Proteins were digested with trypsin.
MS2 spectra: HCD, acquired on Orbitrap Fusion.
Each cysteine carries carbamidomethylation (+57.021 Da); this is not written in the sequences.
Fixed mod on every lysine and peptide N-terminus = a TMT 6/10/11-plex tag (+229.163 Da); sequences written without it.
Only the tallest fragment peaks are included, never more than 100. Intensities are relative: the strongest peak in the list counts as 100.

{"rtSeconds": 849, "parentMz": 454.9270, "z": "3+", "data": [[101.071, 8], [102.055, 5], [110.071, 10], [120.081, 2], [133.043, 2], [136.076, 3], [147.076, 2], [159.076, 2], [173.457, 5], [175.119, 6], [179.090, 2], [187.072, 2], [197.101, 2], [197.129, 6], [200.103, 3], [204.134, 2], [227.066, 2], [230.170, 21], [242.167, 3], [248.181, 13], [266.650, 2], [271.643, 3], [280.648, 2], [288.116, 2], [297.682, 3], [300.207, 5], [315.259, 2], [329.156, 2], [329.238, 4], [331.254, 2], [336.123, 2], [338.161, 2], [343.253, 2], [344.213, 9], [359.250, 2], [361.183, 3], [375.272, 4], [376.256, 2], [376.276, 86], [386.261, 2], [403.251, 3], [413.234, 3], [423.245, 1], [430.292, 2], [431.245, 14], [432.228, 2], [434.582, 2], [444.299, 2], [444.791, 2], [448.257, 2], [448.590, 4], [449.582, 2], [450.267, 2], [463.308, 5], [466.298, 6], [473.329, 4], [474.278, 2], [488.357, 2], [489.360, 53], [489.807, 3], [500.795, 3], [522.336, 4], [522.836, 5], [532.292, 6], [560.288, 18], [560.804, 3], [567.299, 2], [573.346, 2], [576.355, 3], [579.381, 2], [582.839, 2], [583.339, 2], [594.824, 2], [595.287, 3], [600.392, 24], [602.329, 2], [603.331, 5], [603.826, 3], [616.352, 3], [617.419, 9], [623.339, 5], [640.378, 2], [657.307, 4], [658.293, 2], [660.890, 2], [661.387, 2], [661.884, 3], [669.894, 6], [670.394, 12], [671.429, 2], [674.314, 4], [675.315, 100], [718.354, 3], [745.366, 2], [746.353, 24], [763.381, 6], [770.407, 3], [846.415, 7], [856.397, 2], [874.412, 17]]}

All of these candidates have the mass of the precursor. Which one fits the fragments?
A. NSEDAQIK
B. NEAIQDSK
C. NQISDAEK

Answer: A (NSEDAQIK). Matching the b and y ions to the spectrum gives 9 for A, 3 for B and 3 for C.

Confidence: 99%
Assignments:
675.315,b4
376.276,y1
489.360,y2
600.392,y3-NH3
746.353,b5
230.170,intact tag
560.288,b3
874.412,b6
431.245,b2
617.419,y3
344.213,b1
101.071,immonium Q
846.415,a6
532.292,a3
102.055,immonium E
657.307,b4-H2O
413.234,b2-H2O
403.251,a2
200.103,internal-AQ
718.354,a5
159.076,internal-DA-CO
671.429,y4-NH3
187.072,internal-DA
658.293,b4-NH3
359.250,y1-NH3
856.397,b6-H2O